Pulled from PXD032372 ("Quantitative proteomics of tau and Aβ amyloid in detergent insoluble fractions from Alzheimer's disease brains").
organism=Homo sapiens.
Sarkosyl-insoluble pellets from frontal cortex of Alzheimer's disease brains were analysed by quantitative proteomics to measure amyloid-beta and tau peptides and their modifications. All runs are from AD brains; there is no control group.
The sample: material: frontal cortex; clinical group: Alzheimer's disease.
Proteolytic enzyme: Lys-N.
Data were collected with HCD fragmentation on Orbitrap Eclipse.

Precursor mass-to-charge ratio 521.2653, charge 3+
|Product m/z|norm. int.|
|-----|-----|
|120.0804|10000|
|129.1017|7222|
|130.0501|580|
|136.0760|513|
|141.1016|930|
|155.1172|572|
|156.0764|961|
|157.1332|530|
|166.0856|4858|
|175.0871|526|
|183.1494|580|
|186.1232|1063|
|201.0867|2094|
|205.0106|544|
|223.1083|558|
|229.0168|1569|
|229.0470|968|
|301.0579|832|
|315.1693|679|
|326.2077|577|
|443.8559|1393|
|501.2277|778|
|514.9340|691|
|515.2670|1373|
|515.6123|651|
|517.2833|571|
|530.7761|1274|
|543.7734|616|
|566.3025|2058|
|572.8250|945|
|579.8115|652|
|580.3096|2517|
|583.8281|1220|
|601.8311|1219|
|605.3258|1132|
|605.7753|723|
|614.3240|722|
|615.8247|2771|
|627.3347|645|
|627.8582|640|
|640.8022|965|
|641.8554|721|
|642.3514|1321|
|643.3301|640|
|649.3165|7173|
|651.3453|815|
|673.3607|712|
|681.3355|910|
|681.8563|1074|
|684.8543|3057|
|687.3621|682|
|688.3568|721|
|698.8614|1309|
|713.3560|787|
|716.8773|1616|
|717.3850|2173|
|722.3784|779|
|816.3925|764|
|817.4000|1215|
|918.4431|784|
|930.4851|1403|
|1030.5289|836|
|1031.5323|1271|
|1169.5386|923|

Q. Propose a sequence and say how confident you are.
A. KGEGEIC[Carbamidomethyl]VRGPNVF
How sure: 0.99
Competing matches: -

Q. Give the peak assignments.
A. 120.08: immonium F, 166.09: y1, 186.12: b2, 315.17: b3, 501.23: b5, 515.27: b9^2, 543.77: b10^2, 614.32: b6, 640.80: b12-17^2, 649.32: b12^2, 698.86: b13^2

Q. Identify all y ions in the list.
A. y1.

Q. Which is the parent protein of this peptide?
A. Long-chain-fatty-acid--CoA ligase 6 (ACSL6, Q9UKU0), residues 503 to 516.